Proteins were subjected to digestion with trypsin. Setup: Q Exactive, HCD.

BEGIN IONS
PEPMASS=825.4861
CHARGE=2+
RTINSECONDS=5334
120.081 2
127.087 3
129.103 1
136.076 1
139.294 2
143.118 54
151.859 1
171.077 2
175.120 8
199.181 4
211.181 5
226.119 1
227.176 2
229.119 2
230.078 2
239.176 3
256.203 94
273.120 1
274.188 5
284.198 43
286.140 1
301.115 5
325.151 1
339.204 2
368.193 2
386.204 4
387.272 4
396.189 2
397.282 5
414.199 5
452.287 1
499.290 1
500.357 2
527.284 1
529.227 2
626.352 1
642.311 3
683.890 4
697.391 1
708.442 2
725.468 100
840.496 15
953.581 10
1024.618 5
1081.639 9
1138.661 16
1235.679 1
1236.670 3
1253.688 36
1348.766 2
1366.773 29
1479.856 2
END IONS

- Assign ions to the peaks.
  y1 +R (175.120) | y2 +V (274.188) | y3 +I (387.272) | y4 +L (500.357) | y6 +PQ (725.468) | y7 +D (840.496) | y8 +I (953.581) | y9 +A (1024.618) | y10 +G (1081.639) | y11 +G (1138.661) | y12 +D (1253.688) | y13 +L (1366.773) | y13 2+ (683.890) | y14 +L (1479.856) | b2 +(+57.02)-LL (284.198) | b3 +L (397.282) | b6 +DGG (626.352) | b7 +A (697.391) | y6-NH3 (708.442) | y12-H2O (1235.679) | y12-NH3 (1236.670) | y13-H2O (1348.766) | a1 (143.118) | a2 (256.203) | int LL-CO (199.181) | int PQ (226.119) | int LL (227.176) | int LD (229.119) | int DGG (230.078) | int LDG (286.140) | int DGGA (301.115) | int PQL (339.204) | int PQLI (452.287)

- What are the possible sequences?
  #1 (+57.02)-LLLDGGAIDPQLIVR [good]

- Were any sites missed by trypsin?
  It has none.

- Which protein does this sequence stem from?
  Elongation factor 1-alpha (tuf, Q6LXI1), residues 27 to 41.

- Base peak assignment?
  The ion at m/z 725.468 is y6, corresponding to the last 6 residues (PQLIVR), charge 1+.

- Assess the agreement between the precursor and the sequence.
  With a calculated m/z of 825.4829, the error comes to +3.9 ppm.